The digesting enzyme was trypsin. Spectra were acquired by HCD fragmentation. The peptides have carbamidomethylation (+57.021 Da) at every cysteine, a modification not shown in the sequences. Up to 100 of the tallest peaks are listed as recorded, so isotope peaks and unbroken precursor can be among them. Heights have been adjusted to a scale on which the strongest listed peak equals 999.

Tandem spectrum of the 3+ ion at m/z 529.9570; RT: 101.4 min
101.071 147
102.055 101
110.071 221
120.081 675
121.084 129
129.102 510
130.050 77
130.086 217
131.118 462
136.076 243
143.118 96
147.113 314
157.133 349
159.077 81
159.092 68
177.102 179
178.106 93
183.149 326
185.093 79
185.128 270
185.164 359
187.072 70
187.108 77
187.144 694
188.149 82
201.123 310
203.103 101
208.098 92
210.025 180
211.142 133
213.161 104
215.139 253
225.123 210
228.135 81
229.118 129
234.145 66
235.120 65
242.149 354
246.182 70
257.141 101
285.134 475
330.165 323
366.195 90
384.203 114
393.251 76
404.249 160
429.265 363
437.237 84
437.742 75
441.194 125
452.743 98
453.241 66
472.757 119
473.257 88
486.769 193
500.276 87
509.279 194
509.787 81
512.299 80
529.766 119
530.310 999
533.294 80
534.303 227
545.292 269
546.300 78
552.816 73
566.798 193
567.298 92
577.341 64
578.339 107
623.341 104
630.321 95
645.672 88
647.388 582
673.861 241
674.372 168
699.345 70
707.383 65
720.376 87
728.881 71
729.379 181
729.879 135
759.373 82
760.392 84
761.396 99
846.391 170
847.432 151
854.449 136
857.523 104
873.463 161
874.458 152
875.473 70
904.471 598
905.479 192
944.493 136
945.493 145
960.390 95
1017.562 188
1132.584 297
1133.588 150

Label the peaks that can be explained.
y1 +K at 147.113 | y3 +KE at 404.249 | y4 +E at 533.294 | y8 at 904.471 | y8++ at 452.743 | y9 +I at 1017.562 | y9++ at 509.279 | y10 +D at 1132.584 | y10++ at 566.798 | y11++ +L at 623.341 | y12++ +T at 673.861 | b2 +LQ at 242.149 | y1-H2O at 129.102 | y1-NH3 at 130.086 | y9-H2O++ at 500.276 | y13-H2O++ at 728.881 | y13-NH3++ at 729.379 | b2-NH3 at 225.123 | int(TLD) at 330.165 | immonium Q at 101.071 | immonium E at 102.055 | y8++ isotope at 453.241 | y10++ isotope at 567.298 | y13-NH3++ isotope at 729.879 | y8 isotope at 905.479 | y10 isotope at 1133.588

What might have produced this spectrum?
LQTLDIGSNLEKEK (confident)

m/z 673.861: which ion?
The m/z 673.861 peak is y12++, meaning the last 12 residues (TLDIGSNLEKEK), charge 2+.

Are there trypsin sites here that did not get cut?
1 missed: after K12.